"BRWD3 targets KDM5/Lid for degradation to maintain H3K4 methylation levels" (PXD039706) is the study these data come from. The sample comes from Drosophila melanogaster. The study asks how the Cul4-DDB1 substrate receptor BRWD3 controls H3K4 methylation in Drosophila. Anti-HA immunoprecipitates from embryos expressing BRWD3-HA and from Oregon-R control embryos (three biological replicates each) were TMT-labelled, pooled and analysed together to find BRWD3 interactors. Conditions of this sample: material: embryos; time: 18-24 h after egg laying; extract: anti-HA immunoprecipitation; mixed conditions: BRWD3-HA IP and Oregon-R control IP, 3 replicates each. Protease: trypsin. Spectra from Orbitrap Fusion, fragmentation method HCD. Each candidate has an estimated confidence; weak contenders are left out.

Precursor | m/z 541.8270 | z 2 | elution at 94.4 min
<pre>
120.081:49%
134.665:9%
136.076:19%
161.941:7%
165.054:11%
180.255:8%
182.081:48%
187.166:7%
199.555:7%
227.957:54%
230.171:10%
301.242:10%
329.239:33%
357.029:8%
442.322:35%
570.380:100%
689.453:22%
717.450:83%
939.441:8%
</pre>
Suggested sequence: (tmt)-VIQFLAY [98%]
Calculated monoisotopic mass: 1081.6375 Da
Precursor error: +1.8 ppm
Bond coverage: 5 of 6
Annotation: y1 (182.081), b1 (329.239), b2 (442.322), b3 (570.380), b4 (717.450), a1 (301.242), a4 (689.453), immonium F (120.081), immonium Y (136.076), intact tag (230.171)